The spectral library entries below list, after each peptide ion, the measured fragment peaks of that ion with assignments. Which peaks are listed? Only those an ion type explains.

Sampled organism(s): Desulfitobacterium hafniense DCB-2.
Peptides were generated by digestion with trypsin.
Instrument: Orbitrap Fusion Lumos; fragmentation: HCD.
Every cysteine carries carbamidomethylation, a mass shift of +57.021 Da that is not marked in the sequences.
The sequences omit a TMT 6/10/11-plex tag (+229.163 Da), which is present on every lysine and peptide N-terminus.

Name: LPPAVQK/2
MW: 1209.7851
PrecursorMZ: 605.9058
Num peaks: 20
141.103 42 internal-PA-CO
167.119 16 internal-PP-CO
169.099 69 internal-PA
195.114 23 internal-PP
230.172 999 tag ion
266.152 54 internal-PPA
268.168 40 internal-PAV
315.262 294 a1
343.258 256 b1
365.222 48 internal-PPAV
376.279 153 y1
386.254 67 y5(2+)
434.781 150 y6(2+)
487.312 25 y2-NH3
493.282 27 internal-PPAVQ
504.339 169 y2
603.409 111 y3
674.447 99 y4
771.500 212 y5
868.553 406 y6
Confidence: confident, 99%